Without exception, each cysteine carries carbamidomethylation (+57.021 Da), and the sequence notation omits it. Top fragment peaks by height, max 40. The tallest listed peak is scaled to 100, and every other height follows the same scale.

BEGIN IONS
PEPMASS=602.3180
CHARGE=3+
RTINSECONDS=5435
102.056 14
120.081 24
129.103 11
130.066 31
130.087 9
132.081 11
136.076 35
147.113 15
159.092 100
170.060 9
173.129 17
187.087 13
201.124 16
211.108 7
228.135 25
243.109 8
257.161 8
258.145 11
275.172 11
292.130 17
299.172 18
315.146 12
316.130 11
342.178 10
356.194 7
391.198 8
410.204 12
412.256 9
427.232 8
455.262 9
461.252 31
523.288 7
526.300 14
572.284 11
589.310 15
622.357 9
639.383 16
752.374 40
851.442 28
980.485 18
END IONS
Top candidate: VQNLALWEVYQWQK
Posterior probability: 0.99
Modifications: none
Formula: C86H125N21O22
Calculated monoisotopic mass: 1803.9308 Da
Mass error: +0.8 ppm
Share of listed intensity explained: 80%
Assigned peaks: 159.092 Imm-W, 752.374 y5, 136.076 Imm-Y, 461.252 y3, 851.442 y6, 228.135 b2, 299.172 int. NLA, 980.485 y7, 292.130 int. YQ, 639.383 b6, 147.113 y1, 589.310 y4, 526.300 b5, 102.056 Imm-E, 315.146 int. QW, 316.130 int. WE, 129.103 y1-H2O, 275.172 y2, 258.145 y2-NH3, 572.284 y4-NH3, 342.178 b3, 130.087 y1-NH3, 622.357 b6-NH3, 455.262 b4, 412.256 int. NLAL, 257.161 y2-H2O, 391.198 int. VYQ, 243.109 int. QN, 427.232 int. QNLA, 211.108 b2-NH3, 356.194 int. QNL

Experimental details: Sample organism: Homo sapiens. Peptides were generated by digestion with trypsin. Dissociation method: HCD.